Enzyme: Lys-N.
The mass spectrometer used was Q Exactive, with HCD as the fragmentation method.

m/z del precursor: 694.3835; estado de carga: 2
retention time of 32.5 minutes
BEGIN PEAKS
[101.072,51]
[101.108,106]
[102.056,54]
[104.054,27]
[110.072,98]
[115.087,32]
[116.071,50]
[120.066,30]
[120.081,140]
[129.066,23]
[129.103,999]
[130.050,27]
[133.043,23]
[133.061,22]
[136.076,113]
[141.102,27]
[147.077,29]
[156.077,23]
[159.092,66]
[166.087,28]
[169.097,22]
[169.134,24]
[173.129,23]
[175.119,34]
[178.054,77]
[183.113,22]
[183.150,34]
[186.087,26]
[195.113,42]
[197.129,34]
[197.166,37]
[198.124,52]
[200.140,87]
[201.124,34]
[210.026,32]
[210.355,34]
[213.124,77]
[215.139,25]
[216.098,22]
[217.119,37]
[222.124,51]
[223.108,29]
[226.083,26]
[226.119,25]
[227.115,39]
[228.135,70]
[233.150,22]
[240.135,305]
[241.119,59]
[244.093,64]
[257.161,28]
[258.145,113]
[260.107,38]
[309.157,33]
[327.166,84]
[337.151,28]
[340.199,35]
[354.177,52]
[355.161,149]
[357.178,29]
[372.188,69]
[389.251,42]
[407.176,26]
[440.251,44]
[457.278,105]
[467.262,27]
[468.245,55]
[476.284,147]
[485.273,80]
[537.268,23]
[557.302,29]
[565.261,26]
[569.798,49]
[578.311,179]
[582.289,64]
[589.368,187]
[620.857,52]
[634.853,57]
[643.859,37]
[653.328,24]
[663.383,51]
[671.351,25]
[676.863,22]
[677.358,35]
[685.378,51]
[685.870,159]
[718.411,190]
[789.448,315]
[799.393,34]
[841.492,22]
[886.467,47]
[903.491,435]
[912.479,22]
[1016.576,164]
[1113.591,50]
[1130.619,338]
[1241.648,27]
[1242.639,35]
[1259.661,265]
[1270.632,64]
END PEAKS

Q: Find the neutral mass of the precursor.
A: 1386.752 Da, obtained as 2 × (m/z − 1.00728).

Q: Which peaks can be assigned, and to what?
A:
- a1, 101.108
- y1-H2O, 102.056
- y1, 120.066
- IS-CO internal, 173.129
- IS-H2O internal, 183.113
- NA internal, 186.087
- NL-CO internal, 200.140
- IS internal, 201.124
- y2-H2O, 215.139
- EN-CO internal, 216.098
- EN-H2O internal, 226.083
- NL internal, 228.135
- y2, 233.150
- b2-H2O, 240.135
- b2-NH3, 241.119
- EN internal, 244.093
- b2, 258.145
- b6-NH3²⁺, 327.166
- b3-H2O, 354.177
- b3-NH3, 355.161
- ENL internal, 357.178
- b3, 372.188
- y3, 389.251
- a4, 457.278
- b4-H2O, 467.262
- b4-NH3, 468.245
- y4, 476.284
- b4, 485.273
- y10-NH3²⁺, 557.302
- b10-NH3²⁺, 569.798
- b10²⁺, 578.311
- b5-NH3, 582.289
- y5, 589.368
- b11²⁺, 634.853
- b6-NH3, 653.328
- precursor-H2O²⁺, 685.378
- precursor-NH3²⁺, 685.870
- y6, 718.411
- y7, 789.448
- b7, 799.393
- y8-NH3, 886.467
- y8, 903.491
- b8, 912.479
- y9, 1016.576
- y10-NH3, 1113.591
- y10, 1130.619
- y11-H2O, 1241.648
- y11-NH3, 1242.639
- y11, 1259.661

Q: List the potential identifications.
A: KENLNAEISRIT [very high, 99%]